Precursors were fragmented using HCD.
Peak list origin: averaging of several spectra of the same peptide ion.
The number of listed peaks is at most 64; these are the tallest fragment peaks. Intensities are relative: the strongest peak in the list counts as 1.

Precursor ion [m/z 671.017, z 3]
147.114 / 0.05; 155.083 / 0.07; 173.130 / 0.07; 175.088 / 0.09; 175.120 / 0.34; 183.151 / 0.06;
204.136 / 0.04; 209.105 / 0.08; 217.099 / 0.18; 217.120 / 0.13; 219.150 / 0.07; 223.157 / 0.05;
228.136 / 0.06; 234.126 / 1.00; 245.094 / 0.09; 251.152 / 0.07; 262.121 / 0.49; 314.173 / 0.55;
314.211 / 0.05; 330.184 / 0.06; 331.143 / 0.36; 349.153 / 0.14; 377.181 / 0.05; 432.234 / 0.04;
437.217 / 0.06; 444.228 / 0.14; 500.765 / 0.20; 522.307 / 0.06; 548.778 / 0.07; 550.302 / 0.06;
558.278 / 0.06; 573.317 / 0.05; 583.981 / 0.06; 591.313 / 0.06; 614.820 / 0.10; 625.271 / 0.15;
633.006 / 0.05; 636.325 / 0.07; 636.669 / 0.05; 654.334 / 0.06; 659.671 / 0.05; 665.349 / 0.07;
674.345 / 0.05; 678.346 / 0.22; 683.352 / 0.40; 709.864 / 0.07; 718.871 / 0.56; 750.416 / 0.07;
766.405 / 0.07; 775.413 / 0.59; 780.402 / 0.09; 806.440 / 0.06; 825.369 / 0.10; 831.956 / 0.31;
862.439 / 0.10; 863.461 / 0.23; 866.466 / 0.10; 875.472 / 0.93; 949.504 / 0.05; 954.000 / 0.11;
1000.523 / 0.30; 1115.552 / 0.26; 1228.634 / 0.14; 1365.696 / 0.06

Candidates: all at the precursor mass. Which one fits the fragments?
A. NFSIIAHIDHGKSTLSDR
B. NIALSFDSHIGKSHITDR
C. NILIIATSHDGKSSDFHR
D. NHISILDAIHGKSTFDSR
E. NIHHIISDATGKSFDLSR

Select A (NFSIIAHIDHGKSTLSDR). Ion matches (b and y): 21 for A, 4 for B, 2 for C, 5 for D and 3 for E.

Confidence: confident, 99%
Assignments: 175.120 is y1, 209.105 is int. AH, 223.157 is int. HI-CO, 234.126 is a2, 245.094 is b2-NH3, 251.152 is int. HI, 262.121 is b2, 314.211 is int. SII, 331.143 is b3-H2O, 349.153 is b3, 377.181 is y3, 432.234 is y8 2+, 437.217 is int. AHID, 444.228 is b4-H2O, 500.765 is y9 2+, 558.278 is y10 2+, 583.981 is y16 3+, 591.313 is y5, 614.820 is y11 2+, 633.006 is y17 3+, 665.349 is precursor-NH3 3+, 674.345 is y12-H2O 2+, 678.346 is y6, 683.352 is y12 2+, 709.864 is y13-H2O 2+, 718.871 is y13 2+, 775.413 is y14 2+, 806.440 is y7, 831.956 is y15 2+, 863.461 is y8, 866.466 is y16-H2O 2+, 875.472 is y16 2+, 1000.523 is y9, 1115.552 is y10, 1228.634 is y11, 1365.696 is y12